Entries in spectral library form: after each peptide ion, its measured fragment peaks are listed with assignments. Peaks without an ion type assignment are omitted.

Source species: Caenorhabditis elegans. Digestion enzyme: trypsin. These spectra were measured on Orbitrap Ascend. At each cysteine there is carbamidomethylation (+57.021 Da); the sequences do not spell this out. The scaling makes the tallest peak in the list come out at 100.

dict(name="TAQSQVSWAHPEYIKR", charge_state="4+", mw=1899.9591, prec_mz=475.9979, mz=np.array([942.52,805.46,748.89,693.37,643.84,600.32,579.36,516.24,507.28,498.23,471.76,429.56,403.23,395.18,394.23,216.10,209.10,200.10,175.12,173.09,159.09,145.10,136.08,110.07]), h=np.array([13,96,13,45,100,39,9,18,27,9,31,12,15,10,14,13,11,9,24,30,9,49,12,23]), assignment=["y7","y6","y12-NH3^2","y11^2","y10^2","y9^2","y4","b5","y8^2","b5-H2O","y7^2","y10^3","y6^2","WAH internal","y6-H2O^2","QS internal","AH internal","AQ internal","y1","b2","imm W","a2","imm Y","imm H"])
Conf.: confident